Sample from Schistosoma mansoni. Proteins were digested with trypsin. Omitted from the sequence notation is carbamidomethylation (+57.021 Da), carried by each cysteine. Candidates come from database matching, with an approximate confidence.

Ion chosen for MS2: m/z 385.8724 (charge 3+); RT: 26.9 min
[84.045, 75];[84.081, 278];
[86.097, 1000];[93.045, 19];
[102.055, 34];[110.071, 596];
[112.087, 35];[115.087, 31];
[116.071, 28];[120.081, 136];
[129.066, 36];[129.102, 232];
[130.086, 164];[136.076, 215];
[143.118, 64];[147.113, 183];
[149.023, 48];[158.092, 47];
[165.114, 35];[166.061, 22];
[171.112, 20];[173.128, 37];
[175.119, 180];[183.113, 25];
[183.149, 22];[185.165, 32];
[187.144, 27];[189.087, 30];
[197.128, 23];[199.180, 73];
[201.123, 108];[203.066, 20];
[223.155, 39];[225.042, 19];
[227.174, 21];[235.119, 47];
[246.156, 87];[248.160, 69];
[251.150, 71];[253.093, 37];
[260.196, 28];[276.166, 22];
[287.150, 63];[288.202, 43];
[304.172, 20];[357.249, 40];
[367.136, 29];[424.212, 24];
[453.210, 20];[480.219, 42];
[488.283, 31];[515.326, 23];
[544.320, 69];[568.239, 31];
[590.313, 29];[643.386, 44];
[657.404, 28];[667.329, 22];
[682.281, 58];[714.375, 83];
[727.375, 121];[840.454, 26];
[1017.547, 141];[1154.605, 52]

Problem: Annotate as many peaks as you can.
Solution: 84.081 (immonium K-NH3) | 86.097 (immonium L/I) | 110.071 (immonium H) | 116.071 (y(2)-NH3 2+) | 129.102 (y(1)-H2O) | 130.086 (y(1)-NH3) | 147.113 (y(1)) | 173.128 (a(2)) | 183.113 (b(2)-H2O) | 201.123 (b(2)) | 203.066 (internal SD) | 223.155 (internal LH-CO) | 248.160 (y(2)) | 251.150 (internal LH) | 253.093 (internal HD) | 287.150 (y(5)-NH3 2+) | 367.136 (internal HDN) | 453.210 (internal SDLH) | 480.219 (internal LHDN) | 590.313 (y(5)) | 727.375 (y(6)) | 840.454 (y(7))

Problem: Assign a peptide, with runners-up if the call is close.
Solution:
* LSDLHDNITK (99%)

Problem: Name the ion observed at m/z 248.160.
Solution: That's y(2) at m/z 248.160, in other words the last 2 residues (TK), charge 1+.

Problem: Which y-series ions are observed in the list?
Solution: y1, y2, y5, y6 and y7.

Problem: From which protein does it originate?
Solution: Tropomyosin, putative (G4M1N6), residues 11 to 20.

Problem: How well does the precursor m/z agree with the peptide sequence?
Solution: Theory gives m/z 385.8717; the error is then +1.9 ppm.